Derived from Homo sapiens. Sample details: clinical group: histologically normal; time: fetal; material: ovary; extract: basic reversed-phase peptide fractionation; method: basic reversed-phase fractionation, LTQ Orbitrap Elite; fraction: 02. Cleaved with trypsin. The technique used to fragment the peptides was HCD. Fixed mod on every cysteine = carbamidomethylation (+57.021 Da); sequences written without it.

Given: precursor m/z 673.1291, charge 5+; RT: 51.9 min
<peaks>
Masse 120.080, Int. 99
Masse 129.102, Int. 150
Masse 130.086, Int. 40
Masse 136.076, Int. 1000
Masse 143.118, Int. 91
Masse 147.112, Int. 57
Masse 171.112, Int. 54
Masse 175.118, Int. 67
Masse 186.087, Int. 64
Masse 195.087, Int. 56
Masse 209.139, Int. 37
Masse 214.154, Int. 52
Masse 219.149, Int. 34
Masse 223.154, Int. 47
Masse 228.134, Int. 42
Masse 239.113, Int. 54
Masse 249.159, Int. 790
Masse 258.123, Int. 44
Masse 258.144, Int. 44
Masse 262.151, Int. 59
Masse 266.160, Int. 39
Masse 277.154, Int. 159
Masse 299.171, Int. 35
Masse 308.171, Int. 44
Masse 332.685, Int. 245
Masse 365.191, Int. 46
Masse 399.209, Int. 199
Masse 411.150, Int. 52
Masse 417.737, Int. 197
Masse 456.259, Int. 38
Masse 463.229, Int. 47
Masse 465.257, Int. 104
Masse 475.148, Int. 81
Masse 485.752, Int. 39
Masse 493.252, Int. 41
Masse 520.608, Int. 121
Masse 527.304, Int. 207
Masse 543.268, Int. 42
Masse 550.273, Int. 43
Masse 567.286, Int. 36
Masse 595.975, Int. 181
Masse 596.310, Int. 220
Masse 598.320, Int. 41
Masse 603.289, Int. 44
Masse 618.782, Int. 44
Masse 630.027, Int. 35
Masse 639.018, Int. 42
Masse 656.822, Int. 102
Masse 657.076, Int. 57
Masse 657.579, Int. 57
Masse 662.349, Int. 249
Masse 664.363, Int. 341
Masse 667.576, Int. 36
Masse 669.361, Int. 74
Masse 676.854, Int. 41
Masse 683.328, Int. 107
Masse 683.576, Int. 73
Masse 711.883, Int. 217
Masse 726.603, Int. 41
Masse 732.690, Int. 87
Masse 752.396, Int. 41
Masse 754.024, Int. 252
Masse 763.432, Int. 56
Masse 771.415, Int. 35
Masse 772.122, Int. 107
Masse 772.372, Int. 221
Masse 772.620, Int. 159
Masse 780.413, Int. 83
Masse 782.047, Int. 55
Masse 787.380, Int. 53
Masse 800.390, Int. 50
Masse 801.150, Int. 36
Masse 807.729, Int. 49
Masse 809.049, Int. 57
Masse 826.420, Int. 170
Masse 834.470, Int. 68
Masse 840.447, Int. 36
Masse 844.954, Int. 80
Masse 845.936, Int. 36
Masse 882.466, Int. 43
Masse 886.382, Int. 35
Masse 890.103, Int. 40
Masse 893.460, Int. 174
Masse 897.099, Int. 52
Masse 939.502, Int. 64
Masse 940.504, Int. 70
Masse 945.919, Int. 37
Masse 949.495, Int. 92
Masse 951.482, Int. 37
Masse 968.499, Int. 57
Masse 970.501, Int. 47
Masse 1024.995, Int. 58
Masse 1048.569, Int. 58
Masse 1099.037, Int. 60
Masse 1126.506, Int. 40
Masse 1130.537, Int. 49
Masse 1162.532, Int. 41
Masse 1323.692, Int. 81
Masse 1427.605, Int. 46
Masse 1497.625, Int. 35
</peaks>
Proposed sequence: YIANLGHGLYPDM[Oxidation]DPEHVGAFVDAVHKHSR
ID confidence: 99%
PTMs: oxidation on M13
Chemical formula: C150H221N43O44S
Theoretical neutral mass: 3360.6098 Da
Error: -0.2 ppm
Intensity explained: 66%
Bond coverage: 19 of 29
Protein match: Uroporphyrinogen decarboxylase (UROD, P06132)
Taxon: Homo sapiens
Precursor neutral mass: 3360.609 Da
Order taken from the database: Y1-I2, A3-G8, P11-D12, M13-D14, P15-E16, G19-A20
Fragment annotation:
136.076 immonium Y
249.159 a2
664.363 y5
754.024 y20 3+
662.349 y12 2+
332.685 y5 2+
596.310 y16 3+ iso1
711.883 y13 2+
527.304 y4
399.209 y3
417.737 y7 2+
595.975 y16 3+
893.460 y16 2+
826.420 b8
277.154 b2
520.608 y14 3+
683.328 y18 3+
120.080 immonium F
949.495 y8
143.118 int(LG-CO)
780.413 y14 2+
1323.692 y12
475.148 int(PDM[Oxidation]D)
940.504 b9 iso1
834.470 y7
175.118 y1
939.502 b9
186.087 int(AN)
262.151 y2
1048.569 y9
763.432 y6
195.087 int(GH)
171.112 int(LG)
1130.537 y20 2+
463.229 int(PEHV)
365.191 int(LGHG)
308.171 int(LGH)
228.134 int(NL)
543.268 b10-NH3 2+
598.320 y10 2+
266.160 int(HK)
299.171 int(IAN)